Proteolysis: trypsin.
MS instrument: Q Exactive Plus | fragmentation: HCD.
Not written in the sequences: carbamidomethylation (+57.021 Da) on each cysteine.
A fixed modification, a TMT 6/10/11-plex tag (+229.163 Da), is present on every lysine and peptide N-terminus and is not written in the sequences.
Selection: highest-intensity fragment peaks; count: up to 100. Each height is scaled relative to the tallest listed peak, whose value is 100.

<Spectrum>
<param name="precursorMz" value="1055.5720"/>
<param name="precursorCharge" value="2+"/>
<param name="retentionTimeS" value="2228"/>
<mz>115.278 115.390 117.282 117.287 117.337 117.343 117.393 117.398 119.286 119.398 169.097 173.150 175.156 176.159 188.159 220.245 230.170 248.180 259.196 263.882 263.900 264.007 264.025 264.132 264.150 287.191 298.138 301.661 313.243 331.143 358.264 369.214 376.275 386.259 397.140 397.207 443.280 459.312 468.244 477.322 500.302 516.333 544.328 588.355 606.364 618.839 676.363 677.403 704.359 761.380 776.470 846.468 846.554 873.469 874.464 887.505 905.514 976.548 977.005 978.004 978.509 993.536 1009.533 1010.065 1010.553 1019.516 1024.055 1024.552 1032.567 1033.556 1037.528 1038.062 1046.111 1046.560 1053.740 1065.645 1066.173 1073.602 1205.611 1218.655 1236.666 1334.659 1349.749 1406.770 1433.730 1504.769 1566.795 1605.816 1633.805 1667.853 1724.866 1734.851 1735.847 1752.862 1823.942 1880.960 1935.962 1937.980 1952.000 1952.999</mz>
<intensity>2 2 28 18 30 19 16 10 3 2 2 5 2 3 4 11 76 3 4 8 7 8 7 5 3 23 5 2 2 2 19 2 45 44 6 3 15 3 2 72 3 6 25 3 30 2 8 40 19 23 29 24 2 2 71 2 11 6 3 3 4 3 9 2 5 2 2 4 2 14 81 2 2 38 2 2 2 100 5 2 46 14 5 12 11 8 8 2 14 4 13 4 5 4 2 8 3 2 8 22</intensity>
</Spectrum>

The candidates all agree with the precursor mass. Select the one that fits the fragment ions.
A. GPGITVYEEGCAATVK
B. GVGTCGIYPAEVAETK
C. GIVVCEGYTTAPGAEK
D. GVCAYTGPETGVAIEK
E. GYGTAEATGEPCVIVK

B. A count of matched b and y ions gives 5 for A, 30 for B, 5 for C, 7 for D and 6 for E.

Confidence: confident
Marked peaks: y1 (376.275) | y2 (477.322) | y3 (606.364) | y4 (677.403) | y5 (776.470) | y6 (905.514) | y7 (976.548) | y8 (1073.602) | y9 (1236.666) | y9++ (618.839) | y10 (1349.749) | y11 (1406.770) | y12 (1566.795) | y13 (1667.853) | y14 (1724.866) | y15 (1823.942) | b1 (287.191) | b2 (386.259) | b3 (443.280) | b4 (544.328) | b5 (704.359) | b6 (761.380) | b7 (874.464) | b8 (1037.528) | b10 (1205.611) | b11 (1334.659) | b12 (1433.730) | b13 (1504.769) | b14 (1633.805) | b15 (1734.851) | y2-H2O (459.312) | y3-H2O (588.355) | y6-H2O (887.505) | y9-H2O (1218.655) | b8-H2O (1019.516) | a1 (259.196) | a2 (358.264) | a4 (516.333) | a5 (676.363) | a7 (846.468) | a8 (1009.533) | a14 (1605.816) | p-H2O++ (1046.560) | int PA (169.097) | int PAE (298.138) | int CGI (331.143) | int PAEV (397.207) | int PAEVA (468.244) | whole tag (230.170) | b15 isotope (1735.847)